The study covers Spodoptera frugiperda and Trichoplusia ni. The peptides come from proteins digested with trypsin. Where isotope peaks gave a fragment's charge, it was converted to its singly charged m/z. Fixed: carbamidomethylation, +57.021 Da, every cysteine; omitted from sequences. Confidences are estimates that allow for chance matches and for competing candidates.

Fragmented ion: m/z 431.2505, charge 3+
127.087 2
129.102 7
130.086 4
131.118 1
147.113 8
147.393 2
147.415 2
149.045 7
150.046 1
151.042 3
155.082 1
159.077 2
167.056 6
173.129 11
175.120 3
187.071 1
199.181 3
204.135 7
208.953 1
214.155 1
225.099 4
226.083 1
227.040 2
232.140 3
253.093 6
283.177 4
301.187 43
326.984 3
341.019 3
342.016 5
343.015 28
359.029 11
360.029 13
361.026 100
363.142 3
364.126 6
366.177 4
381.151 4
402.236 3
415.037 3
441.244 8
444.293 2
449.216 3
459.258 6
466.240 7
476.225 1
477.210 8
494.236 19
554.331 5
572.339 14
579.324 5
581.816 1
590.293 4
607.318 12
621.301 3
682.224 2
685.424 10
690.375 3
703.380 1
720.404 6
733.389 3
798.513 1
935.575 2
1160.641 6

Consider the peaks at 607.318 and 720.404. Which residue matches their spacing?
The observed gap, 113.086, agrees with the residue mass of leucine or isoleucine (L/I), 113.084.

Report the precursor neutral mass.
By the relation M = (m/z − 1.00728) × 3, M is 1290.730 Da.

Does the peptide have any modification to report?
No, nothing to report.

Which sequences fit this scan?
IQDHIIIGTPGK - 0.99

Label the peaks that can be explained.
129.102 y1-H2O, 130.086 y1-NH3, 147.113 y1, 204.135 y2, 214.155 a2, 283.177 y3-H2O, 301.187 y3, 366.177 DHI internal, 381.151 QDH internal, 402.236 y4, 441.244 y5-H2O, 459.258 y5, 466.240 a4, 476.225 b4-H2O, 477.210 b4-NH3, 494.236 b4, 554.331 y6-H2O, 572.339 y6, 579.324 a5, 590.293 b5-NH3, 607.318 b5, 685.424 y7, 703.380 b6-NH3, 720.404 b6, 798.513 y8, 935.575 y9, 1160.641 y11-H2O

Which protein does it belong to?
RNA helicase (LOC113508311, A0A7E5X1L6, Trichoplusia ni), residues 196 to 207.

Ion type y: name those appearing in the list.
y1, y2, y3, y4, y5, y6, y7, y8 and y9.

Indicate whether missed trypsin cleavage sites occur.
None were missed.

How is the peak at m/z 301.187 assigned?
The ion at m/z 301.187 is y3, corresponding to the last 3 residues (PGK), charge 1+.